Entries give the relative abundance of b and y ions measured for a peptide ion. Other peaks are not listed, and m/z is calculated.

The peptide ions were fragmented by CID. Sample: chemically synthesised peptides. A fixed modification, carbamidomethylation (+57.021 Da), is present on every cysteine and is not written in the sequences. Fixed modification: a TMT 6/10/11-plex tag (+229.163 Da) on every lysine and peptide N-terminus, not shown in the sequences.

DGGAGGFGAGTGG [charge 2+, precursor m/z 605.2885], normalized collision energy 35
234.108,69 <y3>
291.130,207 <y4>
345.197,69 <b1>
362.167,103 <y5>
402.219,69 <b2>
419.188,448 <y6>
459.240,69 <b3>
530.277,552 <b4>
566.257,138 <y7>
587.299,655 <b5>
623.278,103 <y8>
644.320,172 <b6>
680.300,207 <y9>
751.337,69 <y10>
791.389,896 <b7>
848.410,276 <b8>
919.447,1000 <b9>
976.469,276 <b10>

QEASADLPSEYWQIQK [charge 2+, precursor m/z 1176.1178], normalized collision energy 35
358.229,40 <b1>
376.276,40 <y1>
487.271,130 <b2>
504.334,80 <y2>
558.308,90 <b3>
617.418,100 <y3>
645.341,90 <b4>
716.378,70 <b5>
745.477,70 <y4>
831.405,1000 <b6>
931.556,110 <y5>
932.986,40 <y14^2>
944.489,380 <b7>
1041.541,20 <b8>
1094.620,130 <y6>
1128.573,20 <b9>
1223.662,30 <y7>
1257.616,70 <b10>
1310.694,40 <y8>
1407.747,570 <y9>
1420.679,60 <b11>
1520.831,480 <y10>
1606.759,40 <b12>
1635.858,80 <y11>
1706.895,50 <y12>
1734.817,50 <b13>
1793.927,50 <y13>
1847.901,50 <b14>
1864.964,50 <y14>
1975.960,40 <b15>
1994.007,30 <y15>

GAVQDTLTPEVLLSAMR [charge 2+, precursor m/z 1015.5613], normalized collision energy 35
287.192,20 <b1>
358.229,200 <b2>
377.197,20 <y3>
457.297,240 <b3>
464.229,50 <y4>
508.285,30 <y9^2>
577.313,40 <y5>
585.356,210 <b4>
690.397,80 <y6>
700.383,1000 <b5>
789.465,270 <y7>
801.430,210 <b6>
914.514,360 <b7>
918.508,20 <y8>
1116.608,330 <y10>
1229.692,160 <y11>
1241.657,110 <b10>
1330.740,900 <y12>
1340.726,80 <b11>
1445.767,180 <y13>
1453.810,60 <b12>
1566.894,50 <b13>
1573.825,180 <y14>
1672.894,100 <y15>
1724.963,10 <b15>
1743.931,20 <y16>
1856.004,30 <b16>

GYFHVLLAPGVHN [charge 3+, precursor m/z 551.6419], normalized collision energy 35
270.120,50 <y2>
354.195,110 <y7^2>
367.695,1000 <b4^2>
417.229,630 <b5^2>
426.210,20 <y4>
450.255,10 <b2>
460.272,50 <y9^2>
473.771,570 <b6^2>
523.262,470 <y5>
528.801,20 <y10^2>
530.313,380 <b7^2>
565.832,200 <b8^2>
594.299,260 <y6>
597.323,210 <b3>
614.358,10 <b9^2>
642.869,70 <b10^2>
683.867,10 <y12^2>
692.403,70 <b11^2>
707.383,280 <y7>
734.382,160 <b4>
760.932,10 <b12^2>
820.468,320 <y8>
833.451,20 <b5>
919.536,60 <y9>
946.535,10 <b6>
1130.656,10 <b8>